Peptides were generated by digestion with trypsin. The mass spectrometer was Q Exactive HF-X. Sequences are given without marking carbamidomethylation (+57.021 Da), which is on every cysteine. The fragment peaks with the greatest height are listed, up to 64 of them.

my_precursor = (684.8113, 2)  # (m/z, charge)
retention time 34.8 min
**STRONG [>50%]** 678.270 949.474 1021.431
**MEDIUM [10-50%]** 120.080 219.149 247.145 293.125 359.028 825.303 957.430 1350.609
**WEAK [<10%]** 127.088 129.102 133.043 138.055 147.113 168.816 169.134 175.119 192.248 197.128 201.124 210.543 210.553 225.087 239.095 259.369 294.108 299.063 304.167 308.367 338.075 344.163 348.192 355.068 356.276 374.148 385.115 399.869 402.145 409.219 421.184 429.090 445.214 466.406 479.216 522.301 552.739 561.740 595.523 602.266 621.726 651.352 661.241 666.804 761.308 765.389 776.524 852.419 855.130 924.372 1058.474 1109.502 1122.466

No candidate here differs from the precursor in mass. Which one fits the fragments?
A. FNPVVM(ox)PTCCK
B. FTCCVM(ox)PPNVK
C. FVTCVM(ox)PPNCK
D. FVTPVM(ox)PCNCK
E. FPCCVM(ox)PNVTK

The answer is D, FVTPVM(ox)PCNCK. Matched fragment ions of the b and y series: 1 for A, 1 for B, 7 for C, 10 for D and 1 for E.

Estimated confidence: 99%
Peak identities: 147.113 = y1 | 421.184 = y3 | 678.270 = y5 | 825.303 = y6 | 924.372 = y7 | 1021.431 = y8 | 1122.466 = y9 | 561.740 = y9^2+ | 247.145 = b2 | 348.192 = b3 | 129.102 = y1-H2O | 661.241 = y5-NH3 | 761.308 = y6-CH4SO | 957.430 = y8-CH4SO | 1058.474 = y9-CH4SO | 552.739 = y9-H2O^2+ | 602.266 = y10-H2O^2+ | 219.149 = a2 | 344.163 = int. PVM(ox) | 445.214 = int. TPVM(ox) | 120.080 = imm F | 133.043 = imm C(cam)